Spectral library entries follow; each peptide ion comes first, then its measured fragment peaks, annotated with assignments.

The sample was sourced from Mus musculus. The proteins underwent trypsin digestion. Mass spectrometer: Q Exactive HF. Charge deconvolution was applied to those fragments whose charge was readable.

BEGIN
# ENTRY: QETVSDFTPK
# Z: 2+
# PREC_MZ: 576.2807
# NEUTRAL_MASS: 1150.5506
#peak_mz,abundance,label
147.113,16,y1
155.081,6,
173.128,15,
175.119,18,
187.108,11,
190.053,29,
195.076,9,
199.180,43,
201.123,9,
202.082,6,
204.134,9,
212.103,12,
213.087,7,
226.155,12,y2-H2O
227.175,11,
230.113,16,a2
240.098,17,b2-H2O
241.082,8,b2-NH3
244.165,73,y2
258.109,8,b2
285.156,6,
288.203,53,
317.218,7,
324.119,6,
341.145,8,b3-H2O
342.129,12,b3-NH3
345.213,11,y3
355.125,7,
395.191,18,
406.204,6,
409.219,9,
474.271,6,y4-H2O
492.282,10,y4
507.252,22,
524.247,5,
596.282,11,
606.318,6,
607.307,10,y5
642.273,14,b6-H2O
653.287,8,
676.327,8,y6-H2O
680.363,12,
689.347,16,
694.340,74,y6
694.866,6,
703.374,10,
724.342,13,
760.388,26,
793.409,18,y7
839.348,10,
855.383,7,
868.445,6,
872.389,6,
890.389,11,b8-H2O
894.457,34,y8
926.384,100,
961.458,16,
1008.479,6,
1072.539,10,
1115.537,18,
1133.547,60,
1234.651,13,
1331.698,11,
1485.772,35,
END
ID confidence: firm, 99%

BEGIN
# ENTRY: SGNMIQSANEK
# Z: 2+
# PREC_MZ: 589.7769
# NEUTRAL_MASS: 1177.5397
#peak_mz,abundance,label
145.061,14,b2
147.113,5,y1
172.072,3,internal GN
175.071,4,
175.119,4,
187.071,4,
199.072,2,
203.066,3,
218.096,3,internal NM-CO
223.108,4,
226.118,3,
231.109,4,a3
246.090,5,internal NM
258.145,4,y2-H2O
259.104,61,b3
260.088,4,
265.118,7,
276.155,4,y2
293.113,10,
314.146,24,
315.202,4,
320.122,4,
327.166,6,
348.118,15,
359.174,3,internal NMI
362.151,3,a4
372.132,2,b4-H2O
372.224,18,
373.117,4,b4-NH3
373.170,2,y3-NH3
390.144,21,b4
390.199,5,y3
418.155,3,
433.215,26,
458.206,24,
461.235,4,y4
475.234,6,
486.201,5,b5-NH3
489.727,3,
501.268,8,
513.196,3,
548.268,49,y5
572.254,2,
596.279,30,
641.291,3,
658.315,13,y6-H2O
659.300,52,y6-NH3
663.346,25,
676.326,71,y6
683.310,100,
706.939,2,
762.413,18,
789.410,62,y7
794.342,4,
812.355,45,
891.457,3,
920.450,19,y8
948.483,4,
971.590,2,
975.416,5,
983.755,2,
1035.503,4,
1058.544,15,
1177.627,38,
END
ID confidence: firm, 99%

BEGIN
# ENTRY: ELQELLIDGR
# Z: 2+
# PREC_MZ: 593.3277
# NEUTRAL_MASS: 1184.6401
#peak_mz,abundance,label
147.113,2,
149.023,2,
158.092,1,y1-NH3
167.056,1,
175.119,9,y1
185.128,2,
197.128,25,
199.181,3,
200.139,1,
201.124,1,
212.103,2,
215.114,2,y2-NH3
215.139,33,a2
221.084,2,
225.123,19,b2-H2O
230.114,3,internal QE-CO
232.140,71,y2
239.095,11,
240.775,1,
241.082,14,
242.150,8,internal LQ
243.134,9,b2
250.118,7,
258.108,25,internal QE
285.010,20,
299.061,7,
330.141,3,y3-NH3
342.837,1,
347.167,41,y3
350.564,1,
353.182,49,b3-H2O
354.165,8,b3-NH3
355.069,58,
359.185,1,
371.192,17,b3
375.150,1,
418.997,1,
439.254,2,
452.234,2,
460.251,57,y4
465.199,4,
472.264,1,y8++
472.405,1,
482.225,37,b4-H2O
483.514,1,
500.235,8,b4
528.019,1,
543.291,2,
546.637,1,
551.745,2,
573.335,100,y5
595.309,7,b5-H2O
613.322,2,b5
620.315,1,
686.419,79,y6
777.413,4,
792.716,2,
797.450,6,y7-H2O
815.462,84,y7
925.509,31,y8-H2O
926.494,12,y8-NH3
943.520,41,y8
943.718,2,
1125.479,2,
END
ID confidence: firm, 99%